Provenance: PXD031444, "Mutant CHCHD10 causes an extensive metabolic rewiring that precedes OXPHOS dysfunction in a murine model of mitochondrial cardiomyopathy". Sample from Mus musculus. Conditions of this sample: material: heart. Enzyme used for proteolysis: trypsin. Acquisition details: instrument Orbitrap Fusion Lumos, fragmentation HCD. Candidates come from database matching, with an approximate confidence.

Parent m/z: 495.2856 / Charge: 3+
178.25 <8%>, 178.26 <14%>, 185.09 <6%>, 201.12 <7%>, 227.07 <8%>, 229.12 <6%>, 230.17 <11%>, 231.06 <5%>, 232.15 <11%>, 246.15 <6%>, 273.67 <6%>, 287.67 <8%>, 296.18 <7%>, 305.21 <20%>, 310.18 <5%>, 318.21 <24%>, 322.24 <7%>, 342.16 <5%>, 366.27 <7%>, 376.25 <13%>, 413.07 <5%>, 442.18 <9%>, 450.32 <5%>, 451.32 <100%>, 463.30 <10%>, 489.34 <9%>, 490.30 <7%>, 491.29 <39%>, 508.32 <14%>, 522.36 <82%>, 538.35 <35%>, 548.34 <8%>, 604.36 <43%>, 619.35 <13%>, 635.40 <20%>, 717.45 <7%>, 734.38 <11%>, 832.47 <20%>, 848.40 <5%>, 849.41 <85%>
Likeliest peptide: (+304.21)-WQDDLAK(+304.21)
Confidence: 0.99
Modifications: a TMTpro tag on the N-terminus and a TMTpro tag on K7
Molecular formula: C55[13C]14H108N12[15N]4O19
Calculated mass: 1482.8328 Da
Error: +1.5 ppm
Matched intensity: 53%
Bond coverage: 6 of 6
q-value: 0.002
From protein: LIM domain only 7 (Lmo7, A0AAQ4VMW3)
Residues: 686-692
Observed mass: 1482.835 Da
Order taken from the database: none
Matched peaks:
201.12  int. DL-CO
229.12  int. DL
231.06  int. DD
305.21  tag ion
451.32  y1
463.30  a1
491.29  b1
522.36  y2
619.35  b2
734.38  b3
849.41  b4